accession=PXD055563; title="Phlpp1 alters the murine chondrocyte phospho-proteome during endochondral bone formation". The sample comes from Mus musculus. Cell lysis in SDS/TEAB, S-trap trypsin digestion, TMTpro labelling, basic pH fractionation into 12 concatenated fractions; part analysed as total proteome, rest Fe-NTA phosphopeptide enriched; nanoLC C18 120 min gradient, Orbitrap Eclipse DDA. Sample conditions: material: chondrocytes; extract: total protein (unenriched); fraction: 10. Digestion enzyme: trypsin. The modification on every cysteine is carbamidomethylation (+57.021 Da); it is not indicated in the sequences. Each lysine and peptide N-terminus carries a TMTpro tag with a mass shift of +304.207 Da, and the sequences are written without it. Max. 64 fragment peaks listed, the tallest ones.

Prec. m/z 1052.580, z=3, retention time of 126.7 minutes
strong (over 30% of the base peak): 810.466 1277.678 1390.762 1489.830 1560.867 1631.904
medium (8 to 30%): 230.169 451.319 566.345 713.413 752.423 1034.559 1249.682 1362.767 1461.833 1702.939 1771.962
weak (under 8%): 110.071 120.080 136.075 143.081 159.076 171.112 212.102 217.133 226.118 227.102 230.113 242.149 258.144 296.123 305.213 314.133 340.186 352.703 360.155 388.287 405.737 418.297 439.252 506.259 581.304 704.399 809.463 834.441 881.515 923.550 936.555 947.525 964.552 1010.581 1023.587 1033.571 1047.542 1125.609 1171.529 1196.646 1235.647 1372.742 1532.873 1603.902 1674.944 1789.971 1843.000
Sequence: RNEFLSPELVAAASAVADSLPFDK
Assignment confidence: 0.99
Modifications: only the fixed ones; Monoisotopic mass: 3154.7160 Da; Share of listed intensity explained: 92%; Backbone bonds with an ion: 17 of 23; From protein: Small ribosomal subunit protein mS31 (Mrps31, Q61733); Protein positions: 136-159; Species: Mus musculus; Measured neutral mass: 3154.718 Da
Identified fragments: 1277.678 -> b8, 1390.762 -> b9, 1560.867 -> b11, 1489.830 -> b10, 810.466 -> y4, 1631.904 -> b12, 451.319 -> y1, 1249.682 -> a8, 1702.939 -> b13, 1362.767 -> a9, 1461.833 -> a10, 566.345 -> y2, 1771.962 -> b14-H2O, 713.413 -> y3, 1034.559 -> b6-NH3, 964.552 -> b5, 305.213 -> tag ion, 1843.000 -> b15-H2O, 1789.971 -> b14, 340.186 -> int PEL, 227.102 -> int PE, 1010.581 -> y6, 1603.902 -> a12, 936.555 -> a5, 1033.571 -> b6-H2O, 947.525 -> b5-NH3, 120.080 -> Imm-F, 1532.873 -> a11, 314.133 -> int SPE, 1674.944 -> a13, 1196.646 -> y8, 704.399 -> b3, 923.550 -> y5, 834.441 -> b4-NH3, 1372.742 -> b9-H2O, 212.102 -> int AAS-H2O, 1125.609 -> y7, 171.112 -> int VA, 439.252 -> int PELV, 296.123 -> int SPE-H2O, 242.149 -> int VAA, 360.155 -> int PFD, 230.113 -> int AAS, 352.703 -> b3++, 143.081 -> int AA, 258.144 -> int SAV, 159.076 -> int AS, 405.737 -> y4++